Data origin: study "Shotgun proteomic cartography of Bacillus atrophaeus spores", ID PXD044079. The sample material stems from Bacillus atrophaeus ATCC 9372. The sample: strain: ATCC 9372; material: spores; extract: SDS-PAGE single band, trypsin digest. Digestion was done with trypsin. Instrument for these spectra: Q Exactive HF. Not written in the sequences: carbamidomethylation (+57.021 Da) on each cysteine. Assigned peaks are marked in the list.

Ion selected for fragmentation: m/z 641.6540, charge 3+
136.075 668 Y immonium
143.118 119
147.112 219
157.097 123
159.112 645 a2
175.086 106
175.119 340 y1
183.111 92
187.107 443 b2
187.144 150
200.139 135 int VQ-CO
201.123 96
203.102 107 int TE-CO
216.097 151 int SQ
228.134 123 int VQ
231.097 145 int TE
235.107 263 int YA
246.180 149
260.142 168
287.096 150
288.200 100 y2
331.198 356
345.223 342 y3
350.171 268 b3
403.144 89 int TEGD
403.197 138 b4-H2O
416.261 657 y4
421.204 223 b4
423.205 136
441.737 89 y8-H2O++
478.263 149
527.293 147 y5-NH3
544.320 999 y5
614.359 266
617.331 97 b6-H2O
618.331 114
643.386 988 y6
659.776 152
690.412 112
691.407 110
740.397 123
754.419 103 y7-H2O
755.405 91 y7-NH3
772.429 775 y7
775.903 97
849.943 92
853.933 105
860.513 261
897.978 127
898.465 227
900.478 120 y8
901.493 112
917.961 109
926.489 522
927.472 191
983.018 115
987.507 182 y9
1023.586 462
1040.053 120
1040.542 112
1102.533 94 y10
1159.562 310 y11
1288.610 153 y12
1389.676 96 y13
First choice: SVYALTEGDSQEVQAGLR (0.99)
PTMs: none
Formula: C81H131N23O31
Monoisotopic mass: 1921.9381 Da
Bonds covered: 16 of 17
From protein: Probable cytosol aminopeptidase (pepA, A0ABN3ZFQ5)
Location: 152-169
Protein's organism: Bacillus atrophaeus
Precursor neutral mass: 1921.940 Da